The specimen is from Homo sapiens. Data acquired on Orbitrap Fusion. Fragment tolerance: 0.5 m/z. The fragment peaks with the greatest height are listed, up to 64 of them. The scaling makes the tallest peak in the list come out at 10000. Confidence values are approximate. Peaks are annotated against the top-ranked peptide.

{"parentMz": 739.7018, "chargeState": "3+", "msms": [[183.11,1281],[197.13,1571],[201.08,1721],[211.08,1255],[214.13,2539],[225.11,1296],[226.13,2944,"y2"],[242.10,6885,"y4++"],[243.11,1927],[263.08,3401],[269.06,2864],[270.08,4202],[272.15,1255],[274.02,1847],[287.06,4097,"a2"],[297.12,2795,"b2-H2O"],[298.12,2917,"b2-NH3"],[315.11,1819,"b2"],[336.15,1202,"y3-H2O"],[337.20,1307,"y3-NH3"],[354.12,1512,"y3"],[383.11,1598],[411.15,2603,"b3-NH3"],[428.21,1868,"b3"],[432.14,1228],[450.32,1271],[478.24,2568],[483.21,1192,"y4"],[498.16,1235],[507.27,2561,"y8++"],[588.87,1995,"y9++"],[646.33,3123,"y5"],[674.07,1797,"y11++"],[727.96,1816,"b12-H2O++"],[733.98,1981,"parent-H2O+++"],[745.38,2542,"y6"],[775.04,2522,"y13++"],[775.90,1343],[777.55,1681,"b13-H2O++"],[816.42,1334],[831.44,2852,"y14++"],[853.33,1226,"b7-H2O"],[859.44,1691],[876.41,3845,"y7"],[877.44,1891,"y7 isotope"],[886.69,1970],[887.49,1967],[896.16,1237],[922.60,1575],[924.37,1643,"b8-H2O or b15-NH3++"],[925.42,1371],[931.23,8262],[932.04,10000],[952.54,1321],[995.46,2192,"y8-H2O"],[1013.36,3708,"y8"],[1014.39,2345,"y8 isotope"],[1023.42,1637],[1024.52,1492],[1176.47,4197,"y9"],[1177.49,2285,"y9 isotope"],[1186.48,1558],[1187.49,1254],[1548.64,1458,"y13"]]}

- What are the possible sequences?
  QWIQISDAVYHMVYEQAK[Label:13C(6)15N(2)]
Chance of being right: 0.99

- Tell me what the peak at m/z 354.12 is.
  Ion: y3. m/z: 354.12. Corresponds to the last 3 residues (QAK), charge 1+.

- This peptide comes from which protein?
  Protein Niban 2 (NIBAN2, Q96TA1), residues 267 to 284.

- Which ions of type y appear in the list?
  y2, y3, y4, y5, y6, y7, y8, y9, y11, y13 and y14.